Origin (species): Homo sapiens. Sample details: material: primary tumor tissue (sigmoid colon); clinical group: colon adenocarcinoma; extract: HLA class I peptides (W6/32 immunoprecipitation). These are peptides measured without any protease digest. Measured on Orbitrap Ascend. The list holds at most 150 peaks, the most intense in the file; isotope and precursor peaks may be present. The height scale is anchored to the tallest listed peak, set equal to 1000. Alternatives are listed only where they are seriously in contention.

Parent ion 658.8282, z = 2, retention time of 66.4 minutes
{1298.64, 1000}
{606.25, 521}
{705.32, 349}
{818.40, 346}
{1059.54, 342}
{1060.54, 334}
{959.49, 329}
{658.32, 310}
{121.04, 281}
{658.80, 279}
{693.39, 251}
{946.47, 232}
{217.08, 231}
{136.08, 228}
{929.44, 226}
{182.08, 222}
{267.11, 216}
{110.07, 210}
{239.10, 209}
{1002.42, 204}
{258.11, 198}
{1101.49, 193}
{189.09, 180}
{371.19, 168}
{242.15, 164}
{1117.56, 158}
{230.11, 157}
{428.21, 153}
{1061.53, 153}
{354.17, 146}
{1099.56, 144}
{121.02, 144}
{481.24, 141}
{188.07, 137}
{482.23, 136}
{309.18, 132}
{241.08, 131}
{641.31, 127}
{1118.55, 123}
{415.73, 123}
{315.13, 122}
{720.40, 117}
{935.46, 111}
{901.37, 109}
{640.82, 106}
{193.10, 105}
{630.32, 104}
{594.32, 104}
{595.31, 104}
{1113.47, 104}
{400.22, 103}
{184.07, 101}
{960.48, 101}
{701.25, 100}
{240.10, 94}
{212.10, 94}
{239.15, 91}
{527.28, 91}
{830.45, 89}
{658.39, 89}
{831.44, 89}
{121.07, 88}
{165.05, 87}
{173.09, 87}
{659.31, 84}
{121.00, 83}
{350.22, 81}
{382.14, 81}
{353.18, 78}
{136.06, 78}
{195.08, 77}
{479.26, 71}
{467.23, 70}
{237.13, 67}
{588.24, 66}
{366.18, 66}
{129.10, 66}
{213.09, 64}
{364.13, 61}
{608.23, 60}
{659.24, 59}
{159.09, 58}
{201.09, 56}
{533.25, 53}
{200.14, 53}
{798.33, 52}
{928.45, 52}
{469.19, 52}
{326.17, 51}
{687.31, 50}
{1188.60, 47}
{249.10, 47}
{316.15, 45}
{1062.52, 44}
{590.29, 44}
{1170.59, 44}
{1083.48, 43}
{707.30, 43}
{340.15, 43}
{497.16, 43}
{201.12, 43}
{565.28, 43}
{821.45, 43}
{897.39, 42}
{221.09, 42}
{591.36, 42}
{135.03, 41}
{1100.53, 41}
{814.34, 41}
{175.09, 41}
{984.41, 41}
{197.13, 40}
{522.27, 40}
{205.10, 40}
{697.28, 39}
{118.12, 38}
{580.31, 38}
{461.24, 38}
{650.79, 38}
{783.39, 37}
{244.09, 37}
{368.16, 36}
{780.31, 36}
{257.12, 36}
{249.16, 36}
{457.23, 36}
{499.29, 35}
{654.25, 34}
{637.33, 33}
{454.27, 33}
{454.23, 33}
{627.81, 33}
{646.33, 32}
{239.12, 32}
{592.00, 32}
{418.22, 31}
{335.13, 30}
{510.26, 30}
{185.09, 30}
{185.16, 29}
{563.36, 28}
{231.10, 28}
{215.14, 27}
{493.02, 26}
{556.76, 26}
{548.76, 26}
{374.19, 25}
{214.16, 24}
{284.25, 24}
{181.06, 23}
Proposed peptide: QELQIVHETGY (prob. 0.99)
Mods: none | Elemental formula: C58H89N15O20 | Calculated monoisotopic mass: 1315.6408 Da | Error: +0.8 ppm | Share of listed intensity explained: 48% | Taxon: Homo sapiens | Neutral mass: 1315.642 Da | Order not fixed by the main ion series: none
Peak assignments: y1 182.08, y2 239.10, y3 340.15, y4 469.19, y5 606.25, y6 705.32, y7 818.40, y8 946.47, y9 1059.54, y10 1188.60, b2 258.11, b3 371.19, y2-H2O 221.09, y5-H2O 588.24, y6-H2O 687.31, y8-H2O 928.45, y8-NH3 929.44, b2-H2O 240.10, b2-NH3 241.08, b3-H2O 353.18, b3-NH3 354.17, b4-H2O 481.24, b4-NH3 482.23, b5-H2O 594.32, b5-NH3 595.31, b6-H2O 693.39, b7-H2O 830.45, b7-NH3 831.44, b7-H2O^2 415.73, b8-H2O 959.49, b8-NH3 960.48, b9-NH3 1061.53, b10-H2O 1117.56, b10-NH3 1118.55, a2 230.11, internal-ET-H2O 213.09, internal-LQ-CO 214.16, internal-ET 231.10, internal-VH 237.13, internal-HE-CO 239.12, internal-LQ 242.15, internal-HE-H2O 249.10, internal-HE 267.11, internal-IVH 350.22, internal-VHE 366.18, internal-HET 368.16, internal-VHET 467.23, internal-IVHE 479.26, H immonium 110.07, Y immonium 136.08, y9+i 1060.54
Likely also present: SEVTSLHEDDW [z=2] - y1 205.10, b2 217.08, b3 316.15, y5 701.25, y6 814.34, y7 901.37, y8 1002.42, y9 1101.49, b10 1113.47